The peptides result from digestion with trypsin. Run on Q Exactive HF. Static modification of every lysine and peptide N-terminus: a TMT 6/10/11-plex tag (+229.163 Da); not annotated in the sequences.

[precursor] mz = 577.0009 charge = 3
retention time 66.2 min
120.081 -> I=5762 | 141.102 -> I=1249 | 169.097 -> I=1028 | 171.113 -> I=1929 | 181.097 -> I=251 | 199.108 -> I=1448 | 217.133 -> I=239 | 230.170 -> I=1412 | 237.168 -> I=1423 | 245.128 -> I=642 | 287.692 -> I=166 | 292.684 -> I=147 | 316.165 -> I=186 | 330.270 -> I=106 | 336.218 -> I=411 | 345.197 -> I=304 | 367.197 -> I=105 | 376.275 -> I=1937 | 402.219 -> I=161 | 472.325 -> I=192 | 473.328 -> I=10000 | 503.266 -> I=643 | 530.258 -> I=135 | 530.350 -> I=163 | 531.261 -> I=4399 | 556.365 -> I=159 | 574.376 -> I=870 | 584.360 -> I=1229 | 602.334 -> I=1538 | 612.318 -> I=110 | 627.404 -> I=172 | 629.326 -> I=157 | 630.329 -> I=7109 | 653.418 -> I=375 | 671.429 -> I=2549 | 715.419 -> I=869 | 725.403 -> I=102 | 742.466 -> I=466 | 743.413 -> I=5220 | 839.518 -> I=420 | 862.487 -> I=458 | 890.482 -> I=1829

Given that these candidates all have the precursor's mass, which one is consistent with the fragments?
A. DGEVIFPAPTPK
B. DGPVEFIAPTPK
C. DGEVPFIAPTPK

The answer is A. Matched b and y ions: 15 for A, 10 for B and 12 for C.

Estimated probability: 0.99
Peak assignments:
ion	m/z
imm. F	120.08
int(PA-28)	141.10
int(PA)	169.10
int(PT-28)	171.11
int(PT-18)	181.10
int(PT)	199.11
int(FP-28)	217.13
intact tag	230.17
y2^2	237.17
int(FP)	245.13
y3^2	287.69
int(FPA)	316.17
y4^2	336.22
b1	345.20
int(PAPT)	367.20
y1	376.28
b2	402.22
y2	473.33
a3	503.27
b3	531.26
y3-18	556.37
y3	574.38
a4	602.33
b4-18	612.32
b4	630.33
y4-18	653.42
y4	671.43
a5	715.42
b5-18	725.40
y5	742.47
b5	743.41
y6	839.52
a6	862.49
b6	890.48